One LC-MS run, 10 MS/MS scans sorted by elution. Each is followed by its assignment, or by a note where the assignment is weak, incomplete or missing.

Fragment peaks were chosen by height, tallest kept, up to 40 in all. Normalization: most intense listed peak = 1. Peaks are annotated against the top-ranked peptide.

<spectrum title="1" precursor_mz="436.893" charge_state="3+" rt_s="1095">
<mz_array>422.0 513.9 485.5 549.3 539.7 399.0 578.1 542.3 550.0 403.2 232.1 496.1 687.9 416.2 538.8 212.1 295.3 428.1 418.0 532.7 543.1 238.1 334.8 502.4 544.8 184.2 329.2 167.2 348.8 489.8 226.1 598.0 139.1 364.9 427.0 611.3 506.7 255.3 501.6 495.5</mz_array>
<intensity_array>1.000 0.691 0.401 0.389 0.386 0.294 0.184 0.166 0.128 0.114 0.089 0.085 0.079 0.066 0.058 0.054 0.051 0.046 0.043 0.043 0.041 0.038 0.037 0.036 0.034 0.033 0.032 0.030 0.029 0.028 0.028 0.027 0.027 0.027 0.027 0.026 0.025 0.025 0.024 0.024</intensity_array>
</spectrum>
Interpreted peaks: 232.1 [y2+ +GR], 364.9 [y7++], 485.5 [y10++ +PSG], 513.9 [y11++ +G], 549.3 [y12++ +A], 598.0 [y13++ +P], 399.0 [y13+++], 212.1 [b2+ +(cam)-GP], 539.7 [b12++], 329.2 [y3-H2O+], 184.2 [a2+], 496.1 [a6+]
Candidate sequences:
1. (cam)-GPAGPSGPVGKDGR	30%
2. GPAGPSGPVGK(cam)DGR	20%
3. GPAGPSGPVGKD(cam)GR	5%
Too few site-determining ions to place the modification firmly.

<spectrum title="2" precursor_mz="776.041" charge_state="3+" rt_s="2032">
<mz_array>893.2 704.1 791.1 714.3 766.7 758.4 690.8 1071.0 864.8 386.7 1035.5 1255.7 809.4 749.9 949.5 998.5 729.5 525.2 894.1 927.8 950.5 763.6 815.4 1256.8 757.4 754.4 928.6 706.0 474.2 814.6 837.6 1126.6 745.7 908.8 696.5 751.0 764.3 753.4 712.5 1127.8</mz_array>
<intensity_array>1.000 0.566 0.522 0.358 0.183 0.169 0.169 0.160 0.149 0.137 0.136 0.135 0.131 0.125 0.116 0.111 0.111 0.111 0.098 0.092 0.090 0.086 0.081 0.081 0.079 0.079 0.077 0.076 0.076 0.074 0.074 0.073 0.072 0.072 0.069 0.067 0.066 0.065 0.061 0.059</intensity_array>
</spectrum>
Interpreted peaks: 474.2 [y4+], 386.7 [y7++ +P(ox)GK], 706.0 [y14++], 791.1 [y16++ +P(ox)G], 864.8 [y17++ +F], 893.2 [y18++ +G], 949.5 [y19++ +I], 1035.5 [y21++ +GN], 690.8 [y21+++], 1071.0 [y22++ +A], 714.3 [y22+++], 754.4 [y7-H2O+], 525.2 [b6-NH3+]
Candidate sequences:
1. GEAGNIGFP(ox)GPKGPSGDP(ox)GKP(ox)GER	30%

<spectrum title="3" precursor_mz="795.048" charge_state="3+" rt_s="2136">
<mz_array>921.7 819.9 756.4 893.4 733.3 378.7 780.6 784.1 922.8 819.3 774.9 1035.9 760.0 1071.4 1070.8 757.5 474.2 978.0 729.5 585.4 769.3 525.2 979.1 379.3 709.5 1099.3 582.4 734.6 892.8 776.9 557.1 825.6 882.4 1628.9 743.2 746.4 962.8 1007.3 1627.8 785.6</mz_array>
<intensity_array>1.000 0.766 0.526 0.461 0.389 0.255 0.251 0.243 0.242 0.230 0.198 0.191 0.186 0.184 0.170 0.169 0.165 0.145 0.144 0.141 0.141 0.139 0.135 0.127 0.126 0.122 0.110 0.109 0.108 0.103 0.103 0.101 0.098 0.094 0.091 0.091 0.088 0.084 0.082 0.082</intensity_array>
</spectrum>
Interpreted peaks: 769.3 [y8+], 1071.4 [y24++], 525.2 [b6+], 582.4 [b7+ +G]
Candidate sequences:
1. GPSGPQ(deam)GPSGPPGPKGNSGEPGAPGNK	20%
2. GPSGPQGPSGPPGPKGN(deam)SGEPGAPGNK	5%
Too few site-determining ions to place the modification firmly.

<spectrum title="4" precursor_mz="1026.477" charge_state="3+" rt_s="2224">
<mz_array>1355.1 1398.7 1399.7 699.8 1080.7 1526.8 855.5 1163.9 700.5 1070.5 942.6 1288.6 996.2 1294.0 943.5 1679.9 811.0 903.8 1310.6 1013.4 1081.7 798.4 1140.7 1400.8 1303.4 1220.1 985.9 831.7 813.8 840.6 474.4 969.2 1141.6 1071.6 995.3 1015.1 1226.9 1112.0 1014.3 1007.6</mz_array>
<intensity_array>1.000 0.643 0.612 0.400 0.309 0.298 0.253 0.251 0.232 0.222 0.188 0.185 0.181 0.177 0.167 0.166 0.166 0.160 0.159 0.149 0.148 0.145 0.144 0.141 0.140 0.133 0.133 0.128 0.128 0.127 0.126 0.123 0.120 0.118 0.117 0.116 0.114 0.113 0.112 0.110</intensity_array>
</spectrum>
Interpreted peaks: 474.4 [y4+], 798.4 [y8+], 855.5 [y9+ +G], 942.6 [y10+ +S], 1013.4 [y11+ +A], 1398.7 [y16+], 699.8 [y16++], 1526.8 [y18+ +GA], 813.8 [y19++ +V], 1355.1 [y31++], 903.8 [y31+++], 1007.6 [y35+++], 1679.9 [b20+], 1112.0 [b27++], 1140.7 [b28++ +G], 831.7 [b20-H2O++], 1070.5 [y12+ or y25++], 1294.0 [b32-H2O++ or b32-NH3++], 1014.3 [y11+ M+1], 1399.7 [y16+ M+1]
Candidate sequences:
1. GPSGAP(ox)GP(ox)DGNKGEAGAVGAP(ox)GSAGASGPGGLP(ox)GER	20%
2. GPSGAP(ox)GP(ox)DGNKGEAGAVGAP(ox)GSAGASGP(ox)GGLPGER	10%
Too few site-determining ions to place the modification firmly.

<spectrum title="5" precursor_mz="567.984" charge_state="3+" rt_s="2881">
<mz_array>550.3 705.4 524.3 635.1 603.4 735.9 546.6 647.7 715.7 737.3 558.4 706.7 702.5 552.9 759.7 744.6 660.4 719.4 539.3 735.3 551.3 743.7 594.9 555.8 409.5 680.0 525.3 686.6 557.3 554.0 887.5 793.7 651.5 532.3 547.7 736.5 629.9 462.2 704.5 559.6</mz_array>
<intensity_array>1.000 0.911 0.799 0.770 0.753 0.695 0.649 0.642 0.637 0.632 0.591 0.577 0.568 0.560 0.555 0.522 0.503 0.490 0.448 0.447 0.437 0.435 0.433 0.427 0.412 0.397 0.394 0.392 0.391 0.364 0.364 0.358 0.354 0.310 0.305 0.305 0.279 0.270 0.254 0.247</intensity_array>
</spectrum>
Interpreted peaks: 603.4 [y5+], 702.5 [y6+ +V], 594.9 [y10++], 651.5 [y11++ +L], 715.7 [y12++ +Q], 887.5 [b7+], 550.3 [b9++ +LV]
Candidate sequences:
1. SK(cam)QLEDELVSLQKK	15%
2. (cam)-SKQLEDELVSLQKK	15%
Too few site-determining ions to place the modification firmly.

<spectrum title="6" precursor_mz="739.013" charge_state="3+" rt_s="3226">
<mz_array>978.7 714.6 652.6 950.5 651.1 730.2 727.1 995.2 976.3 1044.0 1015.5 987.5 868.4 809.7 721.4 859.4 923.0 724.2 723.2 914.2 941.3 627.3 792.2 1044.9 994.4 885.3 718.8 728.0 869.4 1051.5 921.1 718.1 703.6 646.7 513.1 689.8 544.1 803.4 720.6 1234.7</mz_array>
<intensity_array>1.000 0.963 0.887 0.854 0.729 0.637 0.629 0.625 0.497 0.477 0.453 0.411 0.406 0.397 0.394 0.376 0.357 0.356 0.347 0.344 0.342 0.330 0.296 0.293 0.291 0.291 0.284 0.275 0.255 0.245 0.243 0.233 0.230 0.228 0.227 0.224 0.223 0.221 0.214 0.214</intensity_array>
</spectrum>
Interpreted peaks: 513.1 [y4+], 627.3 [y5+ +N], 868.4 [y7+ +QL], 714.6 [y11++], 885.3 [y14++ +DLN], 914.2 [y15++ +G], 978.7 [y16++ +E], 1044.0 [y17++ +M], 1234.7 [b10+], 544.1 [b5-NH3+ or b9-H2O++], 869.4 [y7+ M+1]
Candidate sequences:
1. KMEGDLNEM(cam)EIQLNHSNR	10%
2. KMEGDLNEME(cam)IQLNHSNR	10%
3. KMEGDLNE(cam)MEIQLNHSNR	10%
Too few site-determining ions to place the modification firmly.

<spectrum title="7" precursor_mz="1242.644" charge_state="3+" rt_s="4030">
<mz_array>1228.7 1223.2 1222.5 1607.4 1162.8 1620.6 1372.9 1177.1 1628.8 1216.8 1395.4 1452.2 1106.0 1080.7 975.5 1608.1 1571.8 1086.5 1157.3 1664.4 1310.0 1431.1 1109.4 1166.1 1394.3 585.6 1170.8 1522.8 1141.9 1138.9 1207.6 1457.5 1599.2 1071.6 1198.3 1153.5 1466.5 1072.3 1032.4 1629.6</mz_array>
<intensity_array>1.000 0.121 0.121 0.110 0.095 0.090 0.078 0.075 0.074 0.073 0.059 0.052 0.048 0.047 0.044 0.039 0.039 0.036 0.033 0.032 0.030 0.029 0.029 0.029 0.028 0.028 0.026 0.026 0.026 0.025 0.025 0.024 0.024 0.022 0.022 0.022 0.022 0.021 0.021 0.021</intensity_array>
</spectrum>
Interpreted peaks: 585.6 [y5+], 1223.2 [y11+], 1310.0 [y12+ +S], 975.5 [y18++], 1452.2 [y25++], 1628.8 [y29++]
Candidate sequences:
1. VVANSPANADYQERFN(deam)PSVLKDSALSTHKPIEVK	35%
2. VVANSPANADYQER(cit)FNPSVLKDSALSTHKPIEVK	15%
3. VVANSPANADYQ(deam)ERFNPSVLKDSALSTHKPIEVK	15%
Too few site-determining ions to place the modification firmly.

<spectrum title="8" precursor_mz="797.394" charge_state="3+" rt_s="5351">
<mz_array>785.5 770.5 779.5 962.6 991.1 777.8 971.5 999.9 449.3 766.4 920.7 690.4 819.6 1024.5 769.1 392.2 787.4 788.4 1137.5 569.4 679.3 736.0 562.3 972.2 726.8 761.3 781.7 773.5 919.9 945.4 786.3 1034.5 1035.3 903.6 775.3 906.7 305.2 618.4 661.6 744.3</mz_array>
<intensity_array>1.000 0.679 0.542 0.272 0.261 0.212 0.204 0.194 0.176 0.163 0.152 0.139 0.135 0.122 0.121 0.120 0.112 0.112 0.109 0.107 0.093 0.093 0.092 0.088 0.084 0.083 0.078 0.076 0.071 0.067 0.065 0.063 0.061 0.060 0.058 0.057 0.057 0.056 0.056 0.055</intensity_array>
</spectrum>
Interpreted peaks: 305.2 [y3+ +TGK], 392.2 [y4+ +S], 449.3 [y5+ +G], 562.3 [y6+ +L], 690.4 [y7+ +Q], 819.6 [y8+ +E], 920.7 [y9+ +T], 618.4 [y12++ +SDL], 679.3 [b11++], 736.0 [b12++ +L], 971.5 [b16++], 999.9 [b17++ +G], 903.6 [y9-NH3+], 766.4 [b6-H2O+], 1024.5 [b8-H2O+], 1137.5 [b9-H2O+], 726.8 [b12-H2O++], 962.6 [b16-H2O++], 991.1 [b17-H2O++], 1034.5 [b18-H2O++]
Candidate sequences:
1. ENK(cam)NLQEEISDLTEQLGSTGK	15%
2. (cam)-ENKNLQEEISDLTEQLGSTGK	10%
3. E(cam)NKNLQEEISDLTEQLGSTGK	10%
Too few site-determining ions to place the modification firmly.

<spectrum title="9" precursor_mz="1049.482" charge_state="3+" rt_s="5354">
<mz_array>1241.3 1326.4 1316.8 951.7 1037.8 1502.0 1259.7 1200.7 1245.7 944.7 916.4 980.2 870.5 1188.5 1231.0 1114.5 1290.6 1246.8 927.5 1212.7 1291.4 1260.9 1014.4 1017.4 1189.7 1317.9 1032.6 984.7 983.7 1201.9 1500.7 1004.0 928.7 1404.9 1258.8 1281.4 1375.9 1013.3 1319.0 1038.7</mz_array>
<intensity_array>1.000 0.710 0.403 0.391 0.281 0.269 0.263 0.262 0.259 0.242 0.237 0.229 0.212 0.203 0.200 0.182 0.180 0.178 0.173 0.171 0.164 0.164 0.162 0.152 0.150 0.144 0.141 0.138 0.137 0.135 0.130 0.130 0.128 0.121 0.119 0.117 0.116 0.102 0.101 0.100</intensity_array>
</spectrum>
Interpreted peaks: 870.5 [y7+], 983.7 [y8+ +I], 1200.7 [y10+ +GC(cam)], 951.7 [y17++], 1245.7 [b10+], 1316.8 [b11+ +A], 1502.0 [b13+ +GQ], 1500.7 [b26++], 1201.9 [y10+ M+1], 1246.8 [b10+ M+1], 1317.9 [b11+ M+1]
Candidate sequences:
1. (cam)-LTEDEVEKLMAGQEDSNGC(cam)INYEAFVK	10%
2. LTED(cam)EVEKLMAGQEDSNGC(cam)INYEAFVK	5%
3. LTEDEVEK(cam)LMAGQEDSNGC(cam)INYEAFVK	5%
4. LTE(cam)DEVEKLMAGQEDSNGC(cam)INYEAFVK	5%
Too few site-determining ions to place the modification firmly.

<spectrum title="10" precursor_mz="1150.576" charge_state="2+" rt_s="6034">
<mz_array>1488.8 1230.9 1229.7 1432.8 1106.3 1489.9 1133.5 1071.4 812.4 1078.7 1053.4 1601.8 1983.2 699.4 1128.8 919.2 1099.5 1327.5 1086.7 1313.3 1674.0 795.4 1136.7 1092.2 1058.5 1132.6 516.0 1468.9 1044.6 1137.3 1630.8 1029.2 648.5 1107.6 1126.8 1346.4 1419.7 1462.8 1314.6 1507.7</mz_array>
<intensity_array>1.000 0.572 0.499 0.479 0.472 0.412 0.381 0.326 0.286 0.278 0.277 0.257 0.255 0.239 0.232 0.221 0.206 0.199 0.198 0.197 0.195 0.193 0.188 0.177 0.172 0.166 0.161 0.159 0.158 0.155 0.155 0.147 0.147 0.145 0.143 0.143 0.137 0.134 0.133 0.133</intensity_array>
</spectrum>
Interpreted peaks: 648.5 [y5+], 1132.6 [y9+], 1229.7 [y10+ +P], 1488.8 [y13+ +GSD], 1601.8 [y14+ +I], 1058.5 [y18++], 699.4 [b6+], 812.4 [b7+ +I], 1071.4 [b10+ +GSD], 795.4 [b7-NH3+], 1489.9 [y13+ M+1]
Candidate sequences:
1. SPWEQAIGSDPELLEALYPK(cam)	15%
2. SPWEQAIGSDPE(cam)LLEALYPK	10%
3. SPWEQAIGSDPELLE(cam)ALYPK	10%
Too few site-determining ions to place the modification firmly.

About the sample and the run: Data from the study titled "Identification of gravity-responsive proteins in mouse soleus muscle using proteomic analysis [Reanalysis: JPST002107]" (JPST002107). The sample under study is from Mus musculus. Recorded for this sample: strain: C57BL/6J; material: soleus muscle; treatment: hypergravity. Digest: trypsin. Note that the instrument was LTQ Orbitrap Elite. MS2 resolution: low (0.5 m/z tolerance).